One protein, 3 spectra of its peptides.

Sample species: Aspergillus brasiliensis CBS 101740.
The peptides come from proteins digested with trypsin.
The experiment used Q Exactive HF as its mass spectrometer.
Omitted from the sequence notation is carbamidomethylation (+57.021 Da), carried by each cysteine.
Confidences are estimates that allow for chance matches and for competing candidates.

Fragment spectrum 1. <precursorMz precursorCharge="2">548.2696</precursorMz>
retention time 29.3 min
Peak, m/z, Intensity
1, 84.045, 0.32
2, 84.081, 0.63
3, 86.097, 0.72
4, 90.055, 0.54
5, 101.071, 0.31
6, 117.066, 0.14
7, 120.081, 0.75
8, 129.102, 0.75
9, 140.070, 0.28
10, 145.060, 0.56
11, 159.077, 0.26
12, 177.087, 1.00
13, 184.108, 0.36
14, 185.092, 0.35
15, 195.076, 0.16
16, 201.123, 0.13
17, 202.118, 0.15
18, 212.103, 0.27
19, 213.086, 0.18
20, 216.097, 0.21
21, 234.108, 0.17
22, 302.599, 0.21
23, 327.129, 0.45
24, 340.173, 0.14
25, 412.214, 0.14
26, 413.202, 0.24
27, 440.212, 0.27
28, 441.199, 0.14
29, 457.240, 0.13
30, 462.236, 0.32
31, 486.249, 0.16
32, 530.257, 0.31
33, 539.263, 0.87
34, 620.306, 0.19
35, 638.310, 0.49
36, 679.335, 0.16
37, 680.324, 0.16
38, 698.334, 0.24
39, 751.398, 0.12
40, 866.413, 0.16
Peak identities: 90.055 = y1, 177.087 = y2, 234.108 = y3, 638.310 = y6, 751.398 = y7, 866.413 = y8, 159.077 = y2-18, 216.097 = y3-18, 620.306 = y6-18, 212.103 = b2-18, 213.086 = b2-17, 327.129 = b3-18, 440.212 = b4-18, 441.199 = b4-17, 698.334 = b6-17, 101.071 = a1, 202.118 = a2, 539.263 = precursor-18^2, 117.066 = int. GS-28, 145.060 = int. GS, 462.236 = int. KEFG, 84.045 = Imm-E-18, 84.081 = Imm-K-17, 86.097 = Imm-L/I, 120.081 = Imm-F
Proposed sequence: QTDIKEFGSA (prob. 99%)

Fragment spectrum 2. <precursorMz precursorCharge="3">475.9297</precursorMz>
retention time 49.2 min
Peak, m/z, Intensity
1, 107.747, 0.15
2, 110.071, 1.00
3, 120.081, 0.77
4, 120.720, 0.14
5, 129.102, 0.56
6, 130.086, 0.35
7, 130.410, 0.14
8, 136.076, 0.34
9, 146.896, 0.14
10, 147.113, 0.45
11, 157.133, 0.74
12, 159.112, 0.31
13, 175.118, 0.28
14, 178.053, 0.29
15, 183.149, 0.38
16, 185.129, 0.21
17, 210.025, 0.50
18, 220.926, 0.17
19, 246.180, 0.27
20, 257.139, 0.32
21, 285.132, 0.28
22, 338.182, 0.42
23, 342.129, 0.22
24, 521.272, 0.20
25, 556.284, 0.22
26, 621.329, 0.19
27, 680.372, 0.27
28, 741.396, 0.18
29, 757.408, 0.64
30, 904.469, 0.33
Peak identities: 147.113 = y1, 246.180 = y2, 159.112 = y3^2, 757.408 = y7, 904.469 = y8, 521.272 = y9^2, 621.329 = y11^2, 185.129 = b2, 129.102 = y1-18, 130.086 = y1-17, 157.133 = a2, 257.139 = int. HF-28, 285.132 = int. HF, 338.182 = int. SLH, 342.129 = int. PED, 110.071 = Imm-H, 120.081 = Imm-F
Proposed sequence: LASLHFPEDVAVK (prob. 99%)

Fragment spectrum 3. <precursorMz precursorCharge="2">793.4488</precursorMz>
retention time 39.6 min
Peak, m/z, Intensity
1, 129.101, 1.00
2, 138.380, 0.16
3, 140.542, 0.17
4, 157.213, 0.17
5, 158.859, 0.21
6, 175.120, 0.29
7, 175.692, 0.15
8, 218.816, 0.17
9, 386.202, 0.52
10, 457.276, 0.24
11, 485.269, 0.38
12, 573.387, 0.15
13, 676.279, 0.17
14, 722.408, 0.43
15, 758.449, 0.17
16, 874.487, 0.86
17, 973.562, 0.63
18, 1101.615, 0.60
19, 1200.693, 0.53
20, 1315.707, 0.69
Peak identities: 175.120 = y1, 874.487 = y8, 973.562 = y9, 1101.615 = y10, 1200.693 = y11, 1315.707 = y12, 722.408 = y13^2, 386.202 = b4, 485.269 = b5, 457.276 = a5
Proposed sequence: AAKDVQVETVTGVLR (prob. 99%)

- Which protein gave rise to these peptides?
  ATP citrate synthase (ASPBRDRAFT_113999, A0A1L9V0K1).

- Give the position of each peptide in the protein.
  LASLHFPEDVAVK (42-54), AAKDVQVETVTGVLR (108-122), QTDIKEFGSA (476-485).

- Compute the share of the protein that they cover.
  Covered residues: 38/485 (8%).